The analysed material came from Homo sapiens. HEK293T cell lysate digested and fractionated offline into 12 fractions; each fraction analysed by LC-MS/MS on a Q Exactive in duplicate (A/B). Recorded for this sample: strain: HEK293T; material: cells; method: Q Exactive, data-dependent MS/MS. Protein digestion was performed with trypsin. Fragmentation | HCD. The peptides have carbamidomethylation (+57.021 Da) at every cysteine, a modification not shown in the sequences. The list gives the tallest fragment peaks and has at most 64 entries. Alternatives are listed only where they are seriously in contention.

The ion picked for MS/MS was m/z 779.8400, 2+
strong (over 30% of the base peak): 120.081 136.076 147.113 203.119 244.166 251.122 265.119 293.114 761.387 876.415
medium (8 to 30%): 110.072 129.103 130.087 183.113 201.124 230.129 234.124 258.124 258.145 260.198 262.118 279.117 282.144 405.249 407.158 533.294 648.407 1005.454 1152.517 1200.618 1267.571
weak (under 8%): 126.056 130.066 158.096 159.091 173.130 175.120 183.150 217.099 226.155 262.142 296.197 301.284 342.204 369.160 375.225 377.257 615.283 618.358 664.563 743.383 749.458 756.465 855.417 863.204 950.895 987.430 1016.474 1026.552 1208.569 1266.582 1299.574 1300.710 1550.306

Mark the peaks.
120.08 (imm(F)) | 129.10 (y1-H2O) | 130.09 (y1-NH3) | 136.08 (imm(Y)) | 147.11 (y1) | 234.12 (int NF-CO) | 262.12 (int NF) | 262.14 (y2) | 265.12 (a2) | 293.11 (b2) | 375.23 (y3) | 407.16 (b3) | 533.29 (y5) | 615.28 (int PMGTID) | 743.38 (y7-H2O) | 761.39 (y7) | 876.42 (y8) | 1005.45 (y9) | 1152.52 (y10)

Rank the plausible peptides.
YENFEDPMGTIDK, probability 99%

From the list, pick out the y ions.
y1, y2, y3, y5, y7, y8, y9 and y10.

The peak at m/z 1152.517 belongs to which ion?
Peak m/z 1152.517 -> y10: the last 10 residues (FEDPMGTIDK), charge 1+.

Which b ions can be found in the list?
b2 and b3.

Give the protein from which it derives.
Neurobeachin-like protein 1 (NBEAL1, Q6ZS30), residues 2080 to 2092.